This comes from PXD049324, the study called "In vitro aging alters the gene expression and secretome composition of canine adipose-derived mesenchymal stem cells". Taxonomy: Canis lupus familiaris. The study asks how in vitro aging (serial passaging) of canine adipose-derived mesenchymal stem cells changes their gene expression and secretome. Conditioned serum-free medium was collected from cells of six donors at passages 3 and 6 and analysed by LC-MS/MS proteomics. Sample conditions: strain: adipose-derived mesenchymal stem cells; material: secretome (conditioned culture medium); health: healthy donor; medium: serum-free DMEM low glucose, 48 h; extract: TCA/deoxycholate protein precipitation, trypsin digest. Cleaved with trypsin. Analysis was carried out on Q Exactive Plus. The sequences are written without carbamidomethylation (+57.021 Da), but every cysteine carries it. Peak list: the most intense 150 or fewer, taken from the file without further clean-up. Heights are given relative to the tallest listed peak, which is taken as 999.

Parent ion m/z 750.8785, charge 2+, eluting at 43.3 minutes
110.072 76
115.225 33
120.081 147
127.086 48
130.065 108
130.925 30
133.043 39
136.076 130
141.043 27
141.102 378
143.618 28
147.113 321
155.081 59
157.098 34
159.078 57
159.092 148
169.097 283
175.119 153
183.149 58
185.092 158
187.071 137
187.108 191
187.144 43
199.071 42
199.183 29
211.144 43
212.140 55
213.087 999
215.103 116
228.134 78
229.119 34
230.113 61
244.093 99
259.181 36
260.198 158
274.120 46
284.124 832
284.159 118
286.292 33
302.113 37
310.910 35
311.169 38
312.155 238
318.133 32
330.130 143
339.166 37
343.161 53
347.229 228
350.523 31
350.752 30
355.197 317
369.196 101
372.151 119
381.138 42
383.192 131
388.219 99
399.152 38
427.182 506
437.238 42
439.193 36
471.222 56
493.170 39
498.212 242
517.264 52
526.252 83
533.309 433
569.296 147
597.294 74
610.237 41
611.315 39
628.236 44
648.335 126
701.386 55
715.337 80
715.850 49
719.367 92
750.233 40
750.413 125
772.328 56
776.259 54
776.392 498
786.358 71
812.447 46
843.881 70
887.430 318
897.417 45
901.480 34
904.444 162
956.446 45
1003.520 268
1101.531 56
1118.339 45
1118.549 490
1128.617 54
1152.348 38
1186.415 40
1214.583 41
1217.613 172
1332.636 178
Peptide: APDVDVQGADWSLK
Confidence: 0.90
Modified residues: none | Molecular formula: C66H101N17O23 | Precursor error: +11.2 ppm | Intensity explained: 73% | Backbone bonds with an ion: 12 of 13 | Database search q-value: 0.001 | Observed mass: 1499.742 Da
What each peak is: 213.087: int. PD, 284.124: b3+, 427.182: int. PDVD, 776.392: y7+, 1118.549: y10+, 533.309: y4+, 141.102: a2+, 147.113: y1+, 887.430: y8-NH3+, 355.197: a4+, 169.097: b2+, 1003.520: y9+, 498.212: b5+, 312.155: int. PDV, 347.229: y3+, 187.108: int. DV-CO, 1332.636: y12+, 1217.613: y11+, 904.444: y8+, 185.092: int. PD-CO, 260.198: y2+, 159.092: W immonium, 569.296: a6+, 330.130: int. DVD, 187.071: int. AD, 383.192: b4+, 648.335: y5+, 372.151: int. QGAD, 215.103: int. DV, 244.093: int. GAD, 719.367: y6+, 526.252: int. PDVDV, 228.134: int. VQ, 597.294: b6+, 159.078: int. AD-CO, 1101.531: y10-NH3+, 343.161: int. DVQ, 274.120: int. WS, 302.113: int. DW